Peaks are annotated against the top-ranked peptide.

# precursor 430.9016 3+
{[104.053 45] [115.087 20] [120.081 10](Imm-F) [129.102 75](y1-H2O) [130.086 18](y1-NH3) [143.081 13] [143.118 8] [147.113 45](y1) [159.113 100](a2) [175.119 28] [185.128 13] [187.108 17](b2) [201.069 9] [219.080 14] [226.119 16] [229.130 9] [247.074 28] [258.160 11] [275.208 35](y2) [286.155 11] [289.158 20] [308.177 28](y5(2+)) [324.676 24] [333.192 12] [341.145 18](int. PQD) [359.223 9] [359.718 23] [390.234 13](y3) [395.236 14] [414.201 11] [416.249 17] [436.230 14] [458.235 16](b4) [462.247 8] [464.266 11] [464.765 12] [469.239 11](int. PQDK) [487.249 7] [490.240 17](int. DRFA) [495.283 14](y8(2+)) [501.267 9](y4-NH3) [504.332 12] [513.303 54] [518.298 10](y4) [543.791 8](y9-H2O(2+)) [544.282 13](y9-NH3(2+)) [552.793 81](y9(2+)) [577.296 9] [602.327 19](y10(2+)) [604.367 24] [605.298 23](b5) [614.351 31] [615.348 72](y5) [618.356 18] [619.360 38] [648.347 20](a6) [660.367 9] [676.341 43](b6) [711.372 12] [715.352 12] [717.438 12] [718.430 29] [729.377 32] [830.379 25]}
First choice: SVDRFAPQDKK
Confidence in the match: highly likely
Lower-ranked matches: nothing close
Molecular formula: C56H91N17O18; Share of listed intensity explained: 50%; Cleavages seen: 10 of 10; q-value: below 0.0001; Protein match: Lipid A biosynthesis acyltransferase (Amuc_1541, B2ULH5); Organism: Akkermansia muciniphila; Measured neutral mass: 1289.683 Da; Stretches of unproven order: none
Probable second peptide in the scan: MDTPPTAK, 2+, precursor 430.71. Ions: b2 247.074, y4 416.249, y5 513.303, y6 614.351, y7 729.377

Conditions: Sample origin: Akkermansia muciniphila ATCC BAA-835. Recorded for this sample: strain: MucT (ATCC BAA-835); material: cells; medium: basal medium; treatment: vehicle control; time: 21 h. Cleaved with trypsin. Fragmentation: HCD; instrument: Orbitrap Exploris 480.